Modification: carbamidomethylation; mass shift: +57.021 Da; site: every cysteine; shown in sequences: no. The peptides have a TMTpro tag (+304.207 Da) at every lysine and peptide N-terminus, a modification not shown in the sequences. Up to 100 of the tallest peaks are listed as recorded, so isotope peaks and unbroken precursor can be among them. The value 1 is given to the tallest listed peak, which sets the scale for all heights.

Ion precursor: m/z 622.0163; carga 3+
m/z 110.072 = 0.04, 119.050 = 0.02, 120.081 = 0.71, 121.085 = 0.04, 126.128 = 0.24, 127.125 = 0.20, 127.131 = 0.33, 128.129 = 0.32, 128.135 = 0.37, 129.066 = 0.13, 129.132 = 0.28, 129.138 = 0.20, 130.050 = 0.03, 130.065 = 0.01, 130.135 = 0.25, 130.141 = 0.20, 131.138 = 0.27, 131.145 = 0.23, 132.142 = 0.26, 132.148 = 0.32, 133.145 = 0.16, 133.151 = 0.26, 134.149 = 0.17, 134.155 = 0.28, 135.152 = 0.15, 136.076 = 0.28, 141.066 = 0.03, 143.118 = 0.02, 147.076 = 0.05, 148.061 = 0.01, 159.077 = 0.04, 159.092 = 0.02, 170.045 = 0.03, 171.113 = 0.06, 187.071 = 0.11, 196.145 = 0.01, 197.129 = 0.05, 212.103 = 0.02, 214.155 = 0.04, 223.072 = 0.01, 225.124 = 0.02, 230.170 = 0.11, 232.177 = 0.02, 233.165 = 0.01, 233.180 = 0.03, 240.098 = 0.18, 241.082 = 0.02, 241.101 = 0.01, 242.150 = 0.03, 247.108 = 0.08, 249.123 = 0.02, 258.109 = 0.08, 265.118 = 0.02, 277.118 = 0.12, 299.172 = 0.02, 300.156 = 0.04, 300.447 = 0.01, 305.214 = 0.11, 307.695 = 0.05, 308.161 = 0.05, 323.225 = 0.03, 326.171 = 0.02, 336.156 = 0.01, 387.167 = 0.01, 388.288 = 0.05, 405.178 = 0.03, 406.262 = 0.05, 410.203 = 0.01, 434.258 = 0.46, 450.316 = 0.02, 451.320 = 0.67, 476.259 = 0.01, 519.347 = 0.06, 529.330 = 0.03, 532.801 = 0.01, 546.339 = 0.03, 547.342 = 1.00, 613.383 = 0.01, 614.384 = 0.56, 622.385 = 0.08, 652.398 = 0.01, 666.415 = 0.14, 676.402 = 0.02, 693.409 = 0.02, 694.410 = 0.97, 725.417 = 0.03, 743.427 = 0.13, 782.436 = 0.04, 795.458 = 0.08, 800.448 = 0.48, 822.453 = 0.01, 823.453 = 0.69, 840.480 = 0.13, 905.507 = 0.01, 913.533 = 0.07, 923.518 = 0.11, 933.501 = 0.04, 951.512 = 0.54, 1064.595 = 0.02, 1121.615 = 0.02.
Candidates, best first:
- ELFEQLGEYK (near certain, 99%)
Monoisotopic mass: 1863.0275 Da; Explained intensity: 91%; Backbone bonds with an ion: 9 of 9; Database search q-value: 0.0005; Source protein: Albumin (ALB, P02768); Location: 417-426; Specificity: one end was not made by the enzyme; Order taken from the database: none
Ions assigned:
y1: 451.320
y2: 614.384
y2++: 307.695
y3: 743.427
y4: 800.448
y5: 913.533
b1: 434.258
b2: 547.342
b3: 694.410
b4: 823.453
b5: 951.512
b6: 1064.595
b7: 1121.615
y3-H2O: 725.417
y4-H2O: 782.436
b2-H2O: 529.330
b3-H2O: 676.402
b5-H2O: 933.501
a1: 406.262
a2: 519.347
a3: 666.415
a4: 795.458
a5: 923.518
int. LG-CO: 143.118
int. GE-CO: 159.077
int. LG: 171.113
int. GE: 187.071
int. QL-CO: 214.155
int. EQ-H2O: 240.098
int. QL: 242.150
int. FE-CO: 249.123
int. EQ: 258.109
int. FE: 277.118
int. QLG: 299.172
int. LGE: 300.156
int. FEQ-H2O: 387.167
int. FEQ: 405.178
imm F: 120.081
imm Y: 136.076
cleaved tag: 305.214
tag reporter: 126.128
tag reporter: 127.125
tag reporter: 127.131
tag reporter: 128.129
tag reporter: 128.135
tag reporter: 129.132
tag reporter: 129.138
tag reporter: 130.135
tag reporter: 130.141
tag reporter: 131.138
tag reporter: 131.145
tag reporter: 132.142
tag reporter: 132.148
tag reporter: 133.145
tag reporter: 133.151
tag reporter: 134.149
tag reporter: 134.155
tag reporter: 135.152
imm F M+1: 121.085
int. EQ-H2O M+1: 241.101

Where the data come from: The sample was taken from Homo sapiens. Digestion enzyme: trypsin. Data were collected on Q Exactive HF-X. These are deconvoluted peaks, so an ion of higher charge, the precursor included, can appear at its 1+ m/z.